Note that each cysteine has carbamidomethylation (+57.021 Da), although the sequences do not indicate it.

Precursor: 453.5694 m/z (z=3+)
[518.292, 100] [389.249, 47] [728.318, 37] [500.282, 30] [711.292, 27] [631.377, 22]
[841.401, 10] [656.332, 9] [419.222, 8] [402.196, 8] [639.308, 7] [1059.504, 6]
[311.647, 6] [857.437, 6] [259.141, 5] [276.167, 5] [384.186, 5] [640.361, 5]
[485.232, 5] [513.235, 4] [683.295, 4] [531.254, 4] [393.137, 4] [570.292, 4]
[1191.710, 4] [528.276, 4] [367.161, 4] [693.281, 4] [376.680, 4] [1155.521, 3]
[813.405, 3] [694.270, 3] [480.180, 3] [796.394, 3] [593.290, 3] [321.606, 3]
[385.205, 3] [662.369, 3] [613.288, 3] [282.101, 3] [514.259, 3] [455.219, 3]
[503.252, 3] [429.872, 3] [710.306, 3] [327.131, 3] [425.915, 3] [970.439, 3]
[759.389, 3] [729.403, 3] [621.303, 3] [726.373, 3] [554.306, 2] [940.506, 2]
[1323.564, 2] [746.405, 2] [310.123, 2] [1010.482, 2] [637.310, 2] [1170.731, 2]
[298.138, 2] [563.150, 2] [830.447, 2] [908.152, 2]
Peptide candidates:
* KGESQT[Dehydrated]DIEITR (confidence 0.75)
* KGES[Dehydrated]QTDIEITR (confidence 0.10)
Localization is not certain.
Protein match: T-complex protein 1 subunit gamma (Cct3, P80318); Organism: Mus musculus; Measured neutral mass: 1357.686 Da
Marked peaks (top candidate): 276.167 = y2, 389.249 = y3, 518.292 = y4, 631.377 = y5, 746.405 = y6, 402.196 = b4, 613.288 = b6, 728.318 = b7, 841.401 = b8, 970.439 = b9, 259.141 = y2-NH3, 500.282 = y4-H2O, 514.259 = y9-NH3++, 298.138 = b3-NH3, 384.186 = b4-H2O, 513.235 = b5-NH3, 710.306 = b7-H2O, 711.292 = b7-NH3, 813.405 = a8, 327.131 = internal QT[Dehydrated]D

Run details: Origin (species): Mus musculus. Digestion of the proteins employed trypsin. MS used: timsTOF Pro. Charge deconvolution was applied to those fragments whose charge was readable.